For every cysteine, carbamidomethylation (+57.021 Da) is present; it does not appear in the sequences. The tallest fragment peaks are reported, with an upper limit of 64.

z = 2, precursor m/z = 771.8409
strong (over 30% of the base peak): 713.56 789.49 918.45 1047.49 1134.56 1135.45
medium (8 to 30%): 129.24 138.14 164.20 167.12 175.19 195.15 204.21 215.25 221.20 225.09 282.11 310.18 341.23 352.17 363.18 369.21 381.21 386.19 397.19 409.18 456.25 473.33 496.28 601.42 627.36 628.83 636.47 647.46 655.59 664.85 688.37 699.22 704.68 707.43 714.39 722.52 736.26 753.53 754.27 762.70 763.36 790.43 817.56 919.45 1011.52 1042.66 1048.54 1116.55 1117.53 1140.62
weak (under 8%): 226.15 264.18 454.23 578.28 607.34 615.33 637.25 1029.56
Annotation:
y1 175.19
y3 386.19
y4 473.33
y5 601.42
y6 688.37
y7 789.49
y8 918.45
y9 1047.49
y10 1134.56
y11^2 636.47
y12^2 664.85
y13^2 722.52
b2 215.25
b4 409.18
b5 496.28
b7 754.27
y3-NH3 369.21
y4-NH3 456.25
y9-H2O 1029.56
y10-H2O 1116.55
y13-H2O^2 713.56
b6-H2O 607.34
b7-H2O 736.26
a4 381.21
y7 13C 790.43
y8 13C 919.45
y9 13C 1048.54
y10 13C 1135.45
Top candidate: VN[Deamidated]GHSEETSQSPNR - secure, 98%
Theoretical neutral mass: 1541.6706 Da; Precursor error: -2.2 ppm; Intensity explained: 59%; Cleavages seen: 12 of 13; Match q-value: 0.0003; Source protein: Erbin (ERBIN, Q96RT1); Location: 822-835; Taxon: Homo sapiens; Precursor neutral mass: 1541.667 Da

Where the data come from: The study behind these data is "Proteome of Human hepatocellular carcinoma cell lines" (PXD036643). The origin of the sample is Homo sapiens. Sample details: run type: fraction series; strain: HCCLM3; material: cultured cells; health: hepatocellular carcinoma; medium: DMEM with 10% fetal bovine serum; extract: whole-cell lysate tryptic peptides, high-pH reversed-phase fractionated; fraction: 1. Protein cleavage by trypsin. These are HCD spectra acquired on Q Exactive HF. Fragments were measured at unit resolution, so match them within 0.5 m/z.